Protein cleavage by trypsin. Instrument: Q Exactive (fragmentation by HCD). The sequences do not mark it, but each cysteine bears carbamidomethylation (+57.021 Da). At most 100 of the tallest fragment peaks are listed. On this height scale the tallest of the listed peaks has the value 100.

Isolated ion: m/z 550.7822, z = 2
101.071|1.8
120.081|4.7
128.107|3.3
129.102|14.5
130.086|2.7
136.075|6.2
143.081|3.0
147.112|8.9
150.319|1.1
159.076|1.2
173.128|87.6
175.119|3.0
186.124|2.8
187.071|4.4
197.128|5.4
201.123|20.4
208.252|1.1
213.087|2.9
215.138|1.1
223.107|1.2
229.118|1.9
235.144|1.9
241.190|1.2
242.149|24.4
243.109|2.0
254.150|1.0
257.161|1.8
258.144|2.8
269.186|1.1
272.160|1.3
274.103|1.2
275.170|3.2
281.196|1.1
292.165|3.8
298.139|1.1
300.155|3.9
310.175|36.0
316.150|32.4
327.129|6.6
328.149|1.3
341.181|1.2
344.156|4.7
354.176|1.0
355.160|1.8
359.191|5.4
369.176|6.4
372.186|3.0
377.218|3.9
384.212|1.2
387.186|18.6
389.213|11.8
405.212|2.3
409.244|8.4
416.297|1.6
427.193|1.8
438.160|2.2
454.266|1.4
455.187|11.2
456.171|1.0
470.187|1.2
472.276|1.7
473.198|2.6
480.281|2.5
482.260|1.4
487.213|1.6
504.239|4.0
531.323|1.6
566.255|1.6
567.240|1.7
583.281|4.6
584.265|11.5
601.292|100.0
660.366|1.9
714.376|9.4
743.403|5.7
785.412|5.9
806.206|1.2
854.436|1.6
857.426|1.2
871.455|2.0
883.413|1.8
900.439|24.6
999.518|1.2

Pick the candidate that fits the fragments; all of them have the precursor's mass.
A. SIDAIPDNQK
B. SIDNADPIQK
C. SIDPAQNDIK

A, i.e. SIDAIPDNQK. Matches among the b and y ions: 11 for A, 6 for B and 5 for C.

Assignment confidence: secure, 99%
Annotated peaks:
101.07: Q immonium
129.10: y1-H2O
130.09: y1-NH3
147.11: y1
159.08: internal DA-CO
173.13: a2
187.07: internal DA
201.12: b2
213.09: internal PD
229.12: internal ID
243.11: internal NQ
257.16: y2-H2O
258.14: y2-NH3
275.17: y2
298.14: b3-H2O
300.16: internal IDA
316.15: b3
327.13: internal PDN
359.19: a4
369.18: b4-H2O
372.19: y3-NH3
387.19: b4
389.21: y3
455.19: internal PDNQ
482.26: b5-H2O
487.21: y4-NH3
504.24: y4
583.28: y5-H2O
584.27: y5-NH3
601.29: y5
714.38: y6
785.41: y7
883.41: y8-NH3
900.44: y8